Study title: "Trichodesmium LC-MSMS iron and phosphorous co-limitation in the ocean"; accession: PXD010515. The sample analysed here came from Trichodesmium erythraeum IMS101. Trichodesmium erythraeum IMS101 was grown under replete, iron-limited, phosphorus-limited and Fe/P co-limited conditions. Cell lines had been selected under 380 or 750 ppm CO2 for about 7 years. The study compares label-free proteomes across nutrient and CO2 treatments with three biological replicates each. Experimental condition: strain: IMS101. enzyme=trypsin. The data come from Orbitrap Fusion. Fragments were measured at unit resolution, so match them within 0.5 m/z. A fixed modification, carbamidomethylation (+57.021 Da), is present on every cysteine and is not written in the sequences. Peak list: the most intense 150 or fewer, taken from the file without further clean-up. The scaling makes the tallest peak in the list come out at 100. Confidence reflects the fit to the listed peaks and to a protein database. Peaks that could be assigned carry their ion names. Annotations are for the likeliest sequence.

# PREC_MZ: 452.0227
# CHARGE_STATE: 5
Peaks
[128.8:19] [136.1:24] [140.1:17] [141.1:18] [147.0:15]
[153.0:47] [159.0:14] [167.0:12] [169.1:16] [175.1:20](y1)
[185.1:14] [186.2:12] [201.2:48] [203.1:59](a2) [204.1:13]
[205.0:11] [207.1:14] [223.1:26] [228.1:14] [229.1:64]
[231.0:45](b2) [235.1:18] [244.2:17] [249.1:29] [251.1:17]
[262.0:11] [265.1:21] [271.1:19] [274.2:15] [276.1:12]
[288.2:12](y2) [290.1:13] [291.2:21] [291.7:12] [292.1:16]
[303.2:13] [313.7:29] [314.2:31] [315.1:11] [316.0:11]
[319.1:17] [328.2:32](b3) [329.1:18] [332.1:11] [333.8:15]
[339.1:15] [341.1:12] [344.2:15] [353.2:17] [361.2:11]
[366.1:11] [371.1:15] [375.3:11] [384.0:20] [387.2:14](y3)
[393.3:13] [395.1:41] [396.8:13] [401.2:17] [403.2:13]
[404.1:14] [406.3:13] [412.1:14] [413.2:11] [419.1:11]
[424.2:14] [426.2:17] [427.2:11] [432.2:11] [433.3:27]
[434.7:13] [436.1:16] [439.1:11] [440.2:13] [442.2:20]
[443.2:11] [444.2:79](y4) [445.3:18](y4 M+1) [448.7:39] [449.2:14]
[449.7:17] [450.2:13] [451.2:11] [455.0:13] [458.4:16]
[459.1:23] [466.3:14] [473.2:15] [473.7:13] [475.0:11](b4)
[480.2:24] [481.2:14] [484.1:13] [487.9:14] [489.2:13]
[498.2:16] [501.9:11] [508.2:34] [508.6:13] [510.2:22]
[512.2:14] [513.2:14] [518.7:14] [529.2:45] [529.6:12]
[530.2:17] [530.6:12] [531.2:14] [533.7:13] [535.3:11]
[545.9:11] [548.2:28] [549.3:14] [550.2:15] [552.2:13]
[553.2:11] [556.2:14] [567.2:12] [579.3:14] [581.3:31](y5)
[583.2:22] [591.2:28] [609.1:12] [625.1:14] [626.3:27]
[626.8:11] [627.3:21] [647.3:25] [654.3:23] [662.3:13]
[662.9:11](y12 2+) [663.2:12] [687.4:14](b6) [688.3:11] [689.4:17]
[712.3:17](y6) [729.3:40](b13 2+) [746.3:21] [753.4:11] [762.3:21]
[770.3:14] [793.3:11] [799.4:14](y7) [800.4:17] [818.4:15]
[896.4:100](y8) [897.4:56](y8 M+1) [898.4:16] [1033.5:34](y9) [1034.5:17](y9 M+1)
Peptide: TEPM(+15.99)VINMGPHHPSMHGVLR
Conf.: good, 85%
Close rivals: TEPMVINM(+15.99)GPHHPSMHGVLR (speculative, 15%)
These differ only in where the modification sits.
Mods: oxidation on M4
Formula: C96H154N30O27S3
Calculated mass: 2255.0762 Da
Mass error: +0.4 ppm
Matched intensity: 22%
Organism: Trichodesmium erythraeum
Precursor neutral mass: 2255.077 Da